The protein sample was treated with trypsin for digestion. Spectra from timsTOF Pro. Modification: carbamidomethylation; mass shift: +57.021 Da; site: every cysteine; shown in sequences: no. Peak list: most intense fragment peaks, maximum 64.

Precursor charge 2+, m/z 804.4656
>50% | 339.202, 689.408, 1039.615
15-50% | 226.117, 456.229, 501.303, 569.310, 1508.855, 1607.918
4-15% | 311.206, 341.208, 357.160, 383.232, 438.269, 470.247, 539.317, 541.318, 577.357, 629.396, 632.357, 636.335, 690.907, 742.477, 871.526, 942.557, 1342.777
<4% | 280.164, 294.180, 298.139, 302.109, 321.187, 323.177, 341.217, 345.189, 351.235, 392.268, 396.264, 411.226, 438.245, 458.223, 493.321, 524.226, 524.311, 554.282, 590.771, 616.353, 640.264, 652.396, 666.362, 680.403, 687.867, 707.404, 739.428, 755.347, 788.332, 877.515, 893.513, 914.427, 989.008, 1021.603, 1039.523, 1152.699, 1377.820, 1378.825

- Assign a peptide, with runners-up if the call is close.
  - VMPQIPAELKPAVSK (99%)

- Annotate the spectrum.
  501.30: y(5)
629.40: y(6)
742.48: y(7)
871.53: y(8)
942.56: y(9)
1039.62: y(10)
1152.70: y(11)
1377.82: y(13)
689.41: y(13)(2+)
1508.86: y(14)
456.23: b(4)
569.31: b(5)
666.36: b(6)
1021.60: y(10)-H2O
632.36: y(12)-NH3(2+)
680.40: y(13)-H2O(2+)
541.32: a(5)
1607.92: prec
226.12: int(PQ)
298.14: int(PAE)
339.20: int(PQI)
357.16: int(MPQ)
411.23: int(IPAE)
470.25: int(MPQI)
539.32: int(PAELK)
636.34: int(PQIPAE)
1378.83: y(13) isotope

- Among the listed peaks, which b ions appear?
  b4, b5 and b6.

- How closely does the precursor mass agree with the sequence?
  Theoretical m/z = 804.4631, thus error = +3.1 ppm.